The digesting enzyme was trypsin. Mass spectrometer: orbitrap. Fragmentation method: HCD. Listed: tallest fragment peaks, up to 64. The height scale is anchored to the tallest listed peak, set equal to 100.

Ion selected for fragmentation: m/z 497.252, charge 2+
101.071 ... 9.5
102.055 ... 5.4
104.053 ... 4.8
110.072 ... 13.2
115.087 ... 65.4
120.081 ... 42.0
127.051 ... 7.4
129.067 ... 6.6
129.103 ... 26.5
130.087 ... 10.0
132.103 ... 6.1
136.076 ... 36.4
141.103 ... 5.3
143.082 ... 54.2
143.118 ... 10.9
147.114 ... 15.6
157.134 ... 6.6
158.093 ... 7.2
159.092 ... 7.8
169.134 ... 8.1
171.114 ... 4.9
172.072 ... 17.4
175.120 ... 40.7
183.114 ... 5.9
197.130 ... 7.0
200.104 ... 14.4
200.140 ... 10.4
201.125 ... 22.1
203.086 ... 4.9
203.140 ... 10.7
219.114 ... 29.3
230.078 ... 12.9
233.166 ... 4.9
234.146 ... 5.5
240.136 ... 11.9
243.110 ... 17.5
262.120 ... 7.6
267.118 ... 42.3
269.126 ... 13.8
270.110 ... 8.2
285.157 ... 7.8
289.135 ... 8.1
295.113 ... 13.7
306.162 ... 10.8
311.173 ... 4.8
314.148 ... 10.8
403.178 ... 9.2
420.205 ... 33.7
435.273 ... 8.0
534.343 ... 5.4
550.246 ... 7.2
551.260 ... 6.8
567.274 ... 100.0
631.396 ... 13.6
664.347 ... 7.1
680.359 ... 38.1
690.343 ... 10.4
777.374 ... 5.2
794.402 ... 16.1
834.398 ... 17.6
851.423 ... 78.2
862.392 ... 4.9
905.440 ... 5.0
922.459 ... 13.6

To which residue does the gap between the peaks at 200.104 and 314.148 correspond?
Here the gap is 114.044, a match for asparagine (N) with its residue mass of 114.043.

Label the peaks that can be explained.
int(AG-CO) 101.071 | Imm-M 104.053 | a2 115.087 | Imm-F 120.081 | int(AG) 129.067 | b2 143.082 | y1-NH3 158.093 | int(GN) 172.072 | y1 175.120 | b3 200.104 | int(AGN) 243.110 | int(FN) 262.120 | int(GNI) 285.157 | y2-NH3 289.135 | y2 306.162 | b4 314.148 | y3-NH3 403.178 | y3 420.205 | y4-NH3 550.246 | y4 567.274 | y5 680.359 | y6-NH3 777.374 | y6 794.402 | y7-NH3 834.398 | y7 851.423 | y8-NH3 905.440 | y8 922.459

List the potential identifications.
AAGNIFNMR
Probability: 0.99